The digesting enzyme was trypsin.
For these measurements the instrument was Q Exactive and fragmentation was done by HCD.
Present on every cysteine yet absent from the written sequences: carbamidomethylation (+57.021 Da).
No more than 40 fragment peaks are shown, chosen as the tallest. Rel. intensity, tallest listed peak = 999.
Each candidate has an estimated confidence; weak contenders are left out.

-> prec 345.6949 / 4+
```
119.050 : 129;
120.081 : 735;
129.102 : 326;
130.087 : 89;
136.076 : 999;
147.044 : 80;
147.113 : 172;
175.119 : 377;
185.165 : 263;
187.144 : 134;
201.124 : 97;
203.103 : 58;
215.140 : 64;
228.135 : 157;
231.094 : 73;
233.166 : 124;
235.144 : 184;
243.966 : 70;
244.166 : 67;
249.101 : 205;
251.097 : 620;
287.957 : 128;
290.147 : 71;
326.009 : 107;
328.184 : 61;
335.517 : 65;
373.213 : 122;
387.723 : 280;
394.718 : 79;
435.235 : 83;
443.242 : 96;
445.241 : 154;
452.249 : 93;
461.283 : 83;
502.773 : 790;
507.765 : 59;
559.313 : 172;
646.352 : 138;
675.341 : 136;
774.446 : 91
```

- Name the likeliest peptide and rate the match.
  * YVITEKDKIDR 99%

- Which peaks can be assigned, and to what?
  175.119: y1
290.147: y2
646.352: y5
774.446: y6
387.723: y6 2+
452.249: y7 2+
502.773: y8 2+
335.517: y8 3+
559.313: y9 2+
373.213: y9 3+
443.242: y7-H2O 2+
235.144: a2
187.144: int IT-CO
215.140: int IT
136.076: Imm-Y